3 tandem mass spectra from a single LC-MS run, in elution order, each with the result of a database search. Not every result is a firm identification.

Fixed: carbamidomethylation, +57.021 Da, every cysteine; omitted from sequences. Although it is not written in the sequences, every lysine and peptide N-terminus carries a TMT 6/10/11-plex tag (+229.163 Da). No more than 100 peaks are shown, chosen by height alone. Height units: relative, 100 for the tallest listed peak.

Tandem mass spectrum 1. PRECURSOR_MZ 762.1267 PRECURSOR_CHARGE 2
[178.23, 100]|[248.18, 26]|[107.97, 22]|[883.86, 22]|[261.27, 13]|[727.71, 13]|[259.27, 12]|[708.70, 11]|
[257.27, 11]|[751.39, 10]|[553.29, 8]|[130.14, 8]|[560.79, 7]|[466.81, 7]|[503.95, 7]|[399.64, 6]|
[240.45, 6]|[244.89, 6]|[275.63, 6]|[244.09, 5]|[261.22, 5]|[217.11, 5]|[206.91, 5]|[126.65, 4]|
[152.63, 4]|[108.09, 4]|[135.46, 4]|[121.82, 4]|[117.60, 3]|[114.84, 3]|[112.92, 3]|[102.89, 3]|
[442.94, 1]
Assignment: unknown
Measured neutral mass: 1522.239 Da

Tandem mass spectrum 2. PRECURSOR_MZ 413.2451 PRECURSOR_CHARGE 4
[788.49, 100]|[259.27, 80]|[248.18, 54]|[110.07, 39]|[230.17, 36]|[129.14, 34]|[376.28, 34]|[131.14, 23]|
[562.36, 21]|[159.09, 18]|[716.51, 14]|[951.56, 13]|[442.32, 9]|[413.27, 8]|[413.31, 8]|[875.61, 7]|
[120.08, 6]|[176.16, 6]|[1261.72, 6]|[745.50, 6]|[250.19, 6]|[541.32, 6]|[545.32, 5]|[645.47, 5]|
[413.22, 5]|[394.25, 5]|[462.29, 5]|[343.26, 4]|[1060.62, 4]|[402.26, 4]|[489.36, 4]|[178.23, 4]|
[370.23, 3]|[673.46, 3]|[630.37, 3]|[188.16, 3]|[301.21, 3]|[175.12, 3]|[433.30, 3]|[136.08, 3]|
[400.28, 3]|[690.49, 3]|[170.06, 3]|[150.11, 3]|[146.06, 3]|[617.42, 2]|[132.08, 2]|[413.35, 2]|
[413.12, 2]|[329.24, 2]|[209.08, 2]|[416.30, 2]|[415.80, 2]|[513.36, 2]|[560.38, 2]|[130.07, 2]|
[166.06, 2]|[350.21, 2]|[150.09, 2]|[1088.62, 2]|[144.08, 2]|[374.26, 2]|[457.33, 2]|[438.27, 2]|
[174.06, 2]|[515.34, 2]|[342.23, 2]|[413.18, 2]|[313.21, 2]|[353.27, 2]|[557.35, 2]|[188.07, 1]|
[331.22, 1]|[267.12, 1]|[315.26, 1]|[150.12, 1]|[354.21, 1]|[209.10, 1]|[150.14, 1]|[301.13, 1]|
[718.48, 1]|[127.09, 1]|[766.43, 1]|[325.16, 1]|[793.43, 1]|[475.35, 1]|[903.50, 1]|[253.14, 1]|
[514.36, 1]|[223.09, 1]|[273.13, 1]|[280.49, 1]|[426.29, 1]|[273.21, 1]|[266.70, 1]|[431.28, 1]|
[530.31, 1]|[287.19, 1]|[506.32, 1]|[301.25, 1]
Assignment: unassigned
Measured neutral mass: 1648.951 Da

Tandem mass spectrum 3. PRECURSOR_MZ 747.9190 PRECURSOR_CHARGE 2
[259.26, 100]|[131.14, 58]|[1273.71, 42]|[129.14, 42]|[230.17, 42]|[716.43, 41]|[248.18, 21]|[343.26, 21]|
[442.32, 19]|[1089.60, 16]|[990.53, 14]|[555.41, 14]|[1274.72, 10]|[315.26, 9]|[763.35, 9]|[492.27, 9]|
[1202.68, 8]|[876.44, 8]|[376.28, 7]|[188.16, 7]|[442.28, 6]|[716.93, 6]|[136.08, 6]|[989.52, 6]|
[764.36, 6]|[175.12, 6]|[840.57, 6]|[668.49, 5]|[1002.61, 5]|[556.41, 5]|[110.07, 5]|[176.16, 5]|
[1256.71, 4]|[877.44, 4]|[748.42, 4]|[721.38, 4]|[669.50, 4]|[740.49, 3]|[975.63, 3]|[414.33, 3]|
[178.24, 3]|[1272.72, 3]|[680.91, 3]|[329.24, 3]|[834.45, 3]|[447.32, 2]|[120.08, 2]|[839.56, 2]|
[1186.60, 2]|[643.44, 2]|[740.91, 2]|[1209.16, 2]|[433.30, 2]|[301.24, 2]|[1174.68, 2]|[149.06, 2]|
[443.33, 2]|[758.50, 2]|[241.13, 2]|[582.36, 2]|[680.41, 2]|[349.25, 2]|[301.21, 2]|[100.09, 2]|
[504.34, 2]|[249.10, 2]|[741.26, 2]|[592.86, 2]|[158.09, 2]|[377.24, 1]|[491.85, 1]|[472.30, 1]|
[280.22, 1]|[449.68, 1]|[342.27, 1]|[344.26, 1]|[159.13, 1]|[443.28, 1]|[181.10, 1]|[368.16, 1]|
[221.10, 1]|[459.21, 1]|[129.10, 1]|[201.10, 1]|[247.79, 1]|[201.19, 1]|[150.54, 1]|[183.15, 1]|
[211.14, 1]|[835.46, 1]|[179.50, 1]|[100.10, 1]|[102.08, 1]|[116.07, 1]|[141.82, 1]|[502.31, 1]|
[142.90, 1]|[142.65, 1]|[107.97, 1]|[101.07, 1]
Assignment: LVLIGGGYGNM(ox)R
Match confidence: likely
Other candidates: none
Measured neutral mass: 1493.823 Da
Explained peaks:
y1 175.12
b1 343.26
b2 442.32
b3 555.41
b4 668.49
b7 839.56
y1-NH3 158.09
y8-CH4SO 763.35
y9-CH4SO 876.44
y10-CH4SO 989.52
a1 315.26
a2 414.33
imm(Y) 136.08
tag ion 230.17
reporter 129.14
reporter 131.14
b1 iso1 344.26
b2 iso1 443.33
b3 iso1 556.41
b4 iso1 669.50
y8-CH4SO iso1 764.36
y9-CH4SO iso1 877.44

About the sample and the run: The biological material was derived from Bacillus subtilis PY79. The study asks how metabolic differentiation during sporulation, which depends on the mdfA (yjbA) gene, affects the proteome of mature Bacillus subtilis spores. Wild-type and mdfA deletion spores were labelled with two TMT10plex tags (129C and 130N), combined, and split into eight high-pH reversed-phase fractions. Experimental condition: strain: PY79; material: mature spores; extract: high pH reversed-phase peptide fraction; fraction: 7. Cleavage enzyme: trypsin. Note that the instrument was Orbitrap Fusion.